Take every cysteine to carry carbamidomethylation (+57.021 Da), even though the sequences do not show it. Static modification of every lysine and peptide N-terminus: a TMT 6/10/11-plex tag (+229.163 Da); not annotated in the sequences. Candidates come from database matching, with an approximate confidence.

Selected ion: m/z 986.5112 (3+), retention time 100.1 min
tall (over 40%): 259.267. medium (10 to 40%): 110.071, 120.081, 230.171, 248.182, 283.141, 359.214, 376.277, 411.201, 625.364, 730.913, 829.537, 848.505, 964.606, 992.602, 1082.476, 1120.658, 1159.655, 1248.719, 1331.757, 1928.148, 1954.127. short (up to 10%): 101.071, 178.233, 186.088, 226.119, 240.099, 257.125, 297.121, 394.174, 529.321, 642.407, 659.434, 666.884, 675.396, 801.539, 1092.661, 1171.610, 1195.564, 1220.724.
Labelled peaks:
101.07	imm(Q)
120.08	imm(F)
230.17	intact tag
376.28	y1
1082.48	b7
1195.56	b8
1248.72	y10
Best match: VCTFN[Deamidated]DDIQGTGAVSLAAVLSCAK with an M+1 precursor 0.30
Precursor neutral mass: 2956.512 Da (M+1 peak)

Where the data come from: Origin (species): Bacillus subtilis PY79. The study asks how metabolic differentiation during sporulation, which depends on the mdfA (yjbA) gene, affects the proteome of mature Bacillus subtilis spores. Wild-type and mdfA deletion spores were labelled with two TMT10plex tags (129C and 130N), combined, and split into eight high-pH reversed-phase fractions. Recorded for this sample: strain: PY79; material: mature spores; extract: high pH reversed-phase peptide fraction; fraction: 5. The protein sample was treated with trypsin for digestion. Data acquired on Orbitrap Fusion.